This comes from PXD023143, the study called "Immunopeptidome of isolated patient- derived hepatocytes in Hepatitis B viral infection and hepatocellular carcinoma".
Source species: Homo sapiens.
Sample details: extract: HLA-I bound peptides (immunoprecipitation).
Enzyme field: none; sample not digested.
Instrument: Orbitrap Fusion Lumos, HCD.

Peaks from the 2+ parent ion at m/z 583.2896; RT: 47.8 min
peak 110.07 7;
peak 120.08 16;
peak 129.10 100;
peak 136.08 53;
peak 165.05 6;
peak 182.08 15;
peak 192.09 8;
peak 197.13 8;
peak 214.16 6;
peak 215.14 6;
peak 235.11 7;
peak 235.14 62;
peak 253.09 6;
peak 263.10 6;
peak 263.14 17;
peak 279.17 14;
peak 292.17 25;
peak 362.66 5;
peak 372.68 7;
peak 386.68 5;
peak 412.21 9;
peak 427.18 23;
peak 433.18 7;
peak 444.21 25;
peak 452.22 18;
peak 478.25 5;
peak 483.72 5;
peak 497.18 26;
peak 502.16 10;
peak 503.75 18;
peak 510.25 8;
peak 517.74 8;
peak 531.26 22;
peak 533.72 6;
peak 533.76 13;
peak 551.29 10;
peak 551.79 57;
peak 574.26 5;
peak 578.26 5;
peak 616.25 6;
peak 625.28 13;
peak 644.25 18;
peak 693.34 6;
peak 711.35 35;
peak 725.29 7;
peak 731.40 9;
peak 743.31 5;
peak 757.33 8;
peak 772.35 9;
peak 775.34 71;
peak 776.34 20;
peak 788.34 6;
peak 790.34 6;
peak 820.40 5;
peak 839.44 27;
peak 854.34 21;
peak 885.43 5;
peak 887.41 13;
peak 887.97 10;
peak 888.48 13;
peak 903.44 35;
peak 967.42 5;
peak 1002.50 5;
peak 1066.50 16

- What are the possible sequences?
  1. VYKPM(ox)HDFL	0.99

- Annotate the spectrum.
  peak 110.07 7 imm(H);
peak 120.08 16 imm(F);
peak 129.10 100 none;
peak 136.08 53 imm(Y);
peak 165.05 6 none;
peak 182.08 15 none;
peak 192.09 8 none;
peak 197.13 8 none;
peak 214.16 6 none;
peak 215.14 6 none;
peak 235.11 7 none;
peak 235.14 62 a2;
peak 253.09 6 none;
peak 263.10 6 none;
peak 263.14 17 b2;
peak 279.17 14 y2;
peak 292.17 25 none;
peak 362.66 5 none;
peak 372.68 7 none;
peak 386.68 5 none;
peak 412.21 9 none;
peak 427.18 23 none;
peak 433.18 7 none;
peak 444.21 25 b7++;
peak 452.22 18 y7++;
peak 478.25 5 none;
peak 483.72 5 none;
peak 497.18 26 int(PM(ox)HD);
peak 502.16 10 none;
peak 503.75 18 none;
peak 510.25 8 int(KPM(ox)H);
peak 517.74 8 b8++;
peak 531.26 22 y4;
peak 533.72 6 none;
peak 533.76 13 y8++;
peak 551.29 10 parent-CH4SO++;
peak 551.79 57 none;
peak 574.26 5 none;
peak 578.26 5 none;
peak 616.25 6 none;
peak 625.28 13 none;
peak 644.25 18 int(PM(ox)HDF);
peak 693.34 6 none;
peak 711.35 35 y6-CH4SO;
peak 725.29 7 none;
peak 731.40 9 none;
peak 743.31 5 none;
peak 757.33 8 y6-H2O;
peak 772.35 9 none;
peak 775.34 71 y6;
peak 776.34 20 none;
peak 788.34 6 none;
peak 790.34 6 none;
peak 820.40 5 none;
peak 839.44 27 y7-CH4SO;
peak 854.34 21 none;
peak 885.43 5 y7-H2O;
peak 887.41 13 b7;
peak 887.97 10 none;
peak 888.48 13 none;
peak 903.44 35 y7;
peak 967.42 5 none;
peak 1002.50 5 y8-CH4SO;
peak 1066.50 16 y8

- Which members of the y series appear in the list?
  y2, y4, y6, y7 and y8.

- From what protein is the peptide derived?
  Surfeit locus protein 4 (SURF4, O15260), residues 227 to 235.

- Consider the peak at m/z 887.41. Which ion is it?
  The peak at m/z 887.41 is the ion b7, which here means the first 7 residues (VYKPMHD), charge 1+.